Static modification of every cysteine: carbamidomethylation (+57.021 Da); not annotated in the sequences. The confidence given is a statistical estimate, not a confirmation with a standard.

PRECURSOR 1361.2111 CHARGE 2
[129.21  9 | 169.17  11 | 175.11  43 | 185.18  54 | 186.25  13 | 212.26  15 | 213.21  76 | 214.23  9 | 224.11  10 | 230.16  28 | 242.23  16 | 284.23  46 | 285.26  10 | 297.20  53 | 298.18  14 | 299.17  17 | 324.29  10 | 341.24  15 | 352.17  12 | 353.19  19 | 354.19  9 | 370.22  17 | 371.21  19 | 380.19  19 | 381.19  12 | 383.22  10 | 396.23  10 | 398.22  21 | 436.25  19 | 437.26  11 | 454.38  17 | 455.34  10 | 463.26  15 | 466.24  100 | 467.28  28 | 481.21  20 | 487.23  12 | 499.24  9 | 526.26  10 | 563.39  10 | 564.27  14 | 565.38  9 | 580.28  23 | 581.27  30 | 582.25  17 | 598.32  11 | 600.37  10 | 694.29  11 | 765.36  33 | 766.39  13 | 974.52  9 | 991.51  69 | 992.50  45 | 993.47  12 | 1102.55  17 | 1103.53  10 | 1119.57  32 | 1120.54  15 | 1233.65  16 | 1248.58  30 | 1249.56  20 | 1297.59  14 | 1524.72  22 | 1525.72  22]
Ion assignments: y1 (175.11), a2 (185.18), b2 (213.21), b3 (284.23), b4-H2O (353.19), b4 (371.21), b5-H2O (454.38), y3 (466.24), y3 iso1 (467.28), y4-NH3 (564.27), y4 (581.27), b6 (600.37), y5 (694.29), y6 (765.36), y6 iso1 (766.39), y8-NH3 (974.52), y8 (991.51), y8 iso1 (992.50), y9-NH3 (1102.55), y9-NH3 iso1 (1103.53), y9 (1119.57), y9 iso1 (1120.54), y10 (1248.58), y10 iso1 (1249.56), y12 (1524.72), y12 iso1 (1525.72)
First choice: VIASTQPAQTTVYLEQPEAIDYKR (prob. 0.99)
Mods: none | Theoretical neutral mass: 2720.4021 Da | Mass error: +2.0 ppm | Backbone bonds with an ion: 13 of 23 | From protein: Cytosine deaminase (codA, P25524) | Position in protein: 404-427 | Species: Escherichia coli | Observed mass: 2720.408 Da | Order not fixed by the main ion series: V1-I2, T5-Q6, P7-V12, Y13-L14, P17-E18, Y22-K23

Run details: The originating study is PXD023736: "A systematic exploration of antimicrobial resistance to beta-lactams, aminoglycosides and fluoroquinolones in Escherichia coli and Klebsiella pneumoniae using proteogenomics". Source species: Escherichia coli. Conditions of this sample: material: cell pellet; medium: Mueller-Hinton II broth; time: overnight culture. Cleavage enzyme: trypsin. Fragmentation by HCD; spectra measured on Orbitrap Fusion Lumos. MS2 resolution: low (0.5 m/z tolerance).